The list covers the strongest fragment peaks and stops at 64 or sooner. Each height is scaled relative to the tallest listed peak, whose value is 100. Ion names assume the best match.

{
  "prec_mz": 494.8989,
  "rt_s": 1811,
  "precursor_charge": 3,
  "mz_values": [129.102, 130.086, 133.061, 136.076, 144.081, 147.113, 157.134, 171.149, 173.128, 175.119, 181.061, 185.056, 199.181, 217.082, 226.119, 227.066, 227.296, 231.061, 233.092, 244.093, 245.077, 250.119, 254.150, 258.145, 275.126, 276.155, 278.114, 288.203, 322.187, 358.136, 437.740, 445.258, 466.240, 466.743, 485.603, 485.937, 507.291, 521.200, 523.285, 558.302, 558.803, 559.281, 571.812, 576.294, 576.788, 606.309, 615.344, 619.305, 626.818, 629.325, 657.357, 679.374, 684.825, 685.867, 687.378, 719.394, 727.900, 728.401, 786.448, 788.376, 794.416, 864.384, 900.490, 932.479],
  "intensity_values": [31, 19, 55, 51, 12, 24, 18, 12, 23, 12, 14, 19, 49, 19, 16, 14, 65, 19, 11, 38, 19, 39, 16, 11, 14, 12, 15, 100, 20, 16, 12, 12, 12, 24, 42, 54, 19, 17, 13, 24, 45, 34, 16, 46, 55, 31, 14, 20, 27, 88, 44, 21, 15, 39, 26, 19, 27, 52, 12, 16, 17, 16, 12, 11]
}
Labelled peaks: 175.119 is y1 | 288.203 is y2 | 619.305 is y5 | 437.740 is y7²⁺ | 576.294 is y9²⁺ | 626.818 is y10²⁺ | 231.061 is b2 | 864.384 is b7 | 136.076 is immonium Y
Candidates:
1. DN[Deamidated]TYNRVSEDLR - almost certain
Precursor error: +0.1 ppm
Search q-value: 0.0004
Protein's organism: Homo sapiens
Order not fixed by the main ion series: D1-N2, Y4-N5, R6-V7, S8-D10

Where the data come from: Sampled organism(s): Homo sapiens. Proteolytic enzyme: trypsin. Instrument and fragmentation method: Orbitrap Exploris 480, HCD.